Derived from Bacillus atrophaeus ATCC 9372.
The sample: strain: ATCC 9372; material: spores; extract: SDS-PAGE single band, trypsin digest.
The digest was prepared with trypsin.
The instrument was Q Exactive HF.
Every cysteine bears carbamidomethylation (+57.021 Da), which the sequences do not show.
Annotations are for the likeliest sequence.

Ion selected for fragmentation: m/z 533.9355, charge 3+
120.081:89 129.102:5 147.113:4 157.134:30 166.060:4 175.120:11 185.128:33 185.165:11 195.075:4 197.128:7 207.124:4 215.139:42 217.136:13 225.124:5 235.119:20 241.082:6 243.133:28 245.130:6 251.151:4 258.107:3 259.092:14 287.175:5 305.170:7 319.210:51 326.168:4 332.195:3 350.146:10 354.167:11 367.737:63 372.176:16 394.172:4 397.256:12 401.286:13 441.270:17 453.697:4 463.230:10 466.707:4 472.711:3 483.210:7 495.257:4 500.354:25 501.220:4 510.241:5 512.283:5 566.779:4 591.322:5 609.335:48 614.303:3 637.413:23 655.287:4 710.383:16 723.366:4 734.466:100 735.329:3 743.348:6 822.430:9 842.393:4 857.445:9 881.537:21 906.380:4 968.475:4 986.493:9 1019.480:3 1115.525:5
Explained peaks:
y1 +K: 147.11
y3 +HI: 397.26
y4 +D: 512.28
y5 +P: 609.34
y5 2+: 305.17
y6 +T: 710.38
y7 +F: 857.45
y8 +E: 986.49
b2 +LE: 243.13
b3 +E: 372.18
b5 +LE: 614.30
b6 +E: 743.35
y1-H2O: 129.10
y4-NH3: 495.26
y5-H2O: 591.32
y8-H2O: 968.48
b2-H2O: 225.12
b3-H2O: 354.17
a2: 215.14
PDH internal: 350.15
PDHI internal: 463.23
EELE internal: 501.22
immonium F: 120.08
Proposed peptides:
1) LEELEEFTPDHIK, probability 99%
Mods: none; Formula: C72H110N16O25; Monoisotopic mass: 1598.7828 Da; Precursor error: +1.2 ppm; Matched intensity: 38%; Bonds covered: 9 of 12; Protein: Glutamate--tRNA ligase (gltX, A0ABN3ZL38); Location: 418-430; Observed mass: 1598.785 Da; Residues whose order the peaks leave open: L1-E2, L4-E5, H11-I12